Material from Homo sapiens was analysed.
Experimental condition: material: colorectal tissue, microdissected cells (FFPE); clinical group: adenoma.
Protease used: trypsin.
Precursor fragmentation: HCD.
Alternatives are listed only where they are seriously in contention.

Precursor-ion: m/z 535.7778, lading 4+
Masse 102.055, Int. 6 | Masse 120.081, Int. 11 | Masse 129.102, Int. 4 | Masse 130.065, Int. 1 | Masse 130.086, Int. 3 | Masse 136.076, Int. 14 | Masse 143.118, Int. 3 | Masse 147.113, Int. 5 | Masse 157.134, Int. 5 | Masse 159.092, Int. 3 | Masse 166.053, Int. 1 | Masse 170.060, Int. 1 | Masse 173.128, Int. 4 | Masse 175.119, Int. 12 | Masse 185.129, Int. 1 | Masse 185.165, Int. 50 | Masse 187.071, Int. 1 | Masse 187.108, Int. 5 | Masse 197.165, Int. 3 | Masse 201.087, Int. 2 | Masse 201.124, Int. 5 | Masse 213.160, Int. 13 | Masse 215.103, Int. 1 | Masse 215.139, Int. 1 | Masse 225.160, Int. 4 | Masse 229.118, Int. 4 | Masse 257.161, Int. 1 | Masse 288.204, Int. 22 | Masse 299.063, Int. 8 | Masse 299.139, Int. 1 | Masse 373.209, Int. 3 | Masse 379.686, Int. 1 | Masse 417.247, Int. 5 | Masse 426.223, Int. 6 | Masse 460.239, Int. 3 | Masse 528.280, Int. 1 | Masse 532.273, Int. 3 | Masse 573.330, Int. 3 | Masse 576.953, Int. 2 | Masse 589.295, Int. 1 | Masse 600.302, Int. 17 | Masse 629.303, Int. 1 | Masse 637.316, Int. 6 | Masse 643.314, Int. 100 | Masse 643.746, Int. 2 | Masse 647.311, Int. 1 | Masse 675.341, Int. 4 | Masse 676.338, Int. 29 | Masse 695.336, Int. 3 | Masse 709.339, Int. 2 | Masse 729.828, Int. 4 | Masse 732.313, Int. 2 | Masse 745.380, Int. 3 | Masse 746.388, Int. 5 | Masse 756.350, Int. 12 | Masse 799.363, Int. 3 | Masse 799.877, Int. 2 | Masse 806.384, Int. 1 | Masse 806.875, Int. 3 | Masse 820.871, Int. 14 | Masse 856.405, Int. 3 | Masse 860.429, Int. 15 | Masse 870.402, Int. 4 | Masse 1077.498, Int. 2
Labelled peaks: y1 +R = 175.119, y2 +I = 288.204, y3 +E = 417.247, y4 +D = 532.273, y5 +Y = 695.336, y6(2+) +R = 426.223, y11(2+) = 729.828, y14(3+) +AIR = 600.302, y15(3+) +E = 643.314, y16(3+) +V = 676.338, b2 +LV = 213.160, a2 = 185.165, internal AI-28 = 157.134, internal AI = 185.129, internal EA = 201.087, internal VE-28 = 201.124, internal VE = 229.118, imm. E = 102.055, imm. Y = 136.076
Plausible peptides:
#1 LVEAIRTNYNDRYDEIR	confident
Calculated monoisotopic mass: 2139.0709 Da
Error: +5.2 ppm
Backbone bonds with an ion: 10 of 16
Source protein: Large ribosomal subunit protein eL8 (RPL7A, P62424)
Protein's organism: Homo sapiens
Measured neutral mass: 2139.082 Da